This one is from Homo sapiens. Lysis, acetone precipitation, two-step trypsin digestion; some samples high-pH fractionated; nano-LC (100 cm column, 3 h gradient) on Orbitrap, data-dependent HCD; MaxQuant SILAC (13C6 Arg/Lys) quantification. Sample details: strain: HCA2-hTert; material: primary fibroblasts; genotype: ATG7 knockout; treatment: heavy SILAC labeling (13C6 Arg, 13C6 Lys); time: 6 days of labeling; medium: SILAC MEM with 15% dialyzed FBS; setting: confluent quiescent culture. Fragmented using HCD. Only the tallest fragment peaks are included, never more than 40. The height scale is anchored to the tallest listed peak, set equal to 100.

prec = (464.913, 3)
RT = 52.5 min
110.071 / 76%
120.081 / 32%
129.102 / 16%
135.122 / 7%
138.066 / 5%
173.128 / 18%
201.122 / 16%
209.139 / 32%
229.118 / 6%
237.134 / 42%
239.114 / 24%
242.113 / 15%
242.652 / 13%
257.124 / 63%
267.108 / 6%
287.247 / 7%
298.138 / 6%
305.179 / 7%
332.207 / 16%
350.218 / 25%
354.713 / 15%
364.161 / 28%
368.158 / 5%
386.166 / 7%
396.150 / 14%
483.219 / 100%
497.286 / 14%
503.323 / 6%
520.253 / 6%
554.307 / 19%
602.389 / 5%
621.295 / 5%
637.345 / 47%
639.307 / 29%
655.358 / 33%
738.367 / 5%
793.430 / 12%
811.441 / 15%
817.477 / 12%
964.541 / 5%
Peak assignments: 257.124: y2 +HT, 386.166: y3 +E, 483.219: y4 +P, 242.113: y4^2+, 639.307: y6 +GV, 237.134: b2 +HV, 350.218: b3 +L, 497.286: b4 +F, 554.307: b5 +G, 655.358: b6 +T, 811.441: b8 +VG, 239.114: y2-H2O, 368.158: y3-H2O, 621.295: y6-H2O, 332.207: b3-H2O, 793.430: b8-H2O, 209.139: a2, 173.128: TV-CO internal, 201.122: TV internal, 267.108: EH internal, 364.161: PEH internal, 110.071: Imm-H, 120.081: Imm-F
Peptide: HVLFGTVGVPEHT (firm, 99%)
Mods: none | Bond coverage: 10 of 12 | From protein: Thy-1 membrane glycoprotein (THY1, P04216) | Position in protein: 61-73 | Organism: Homo sapiens | Residues the ladder does not order: H1-V2, H12-T13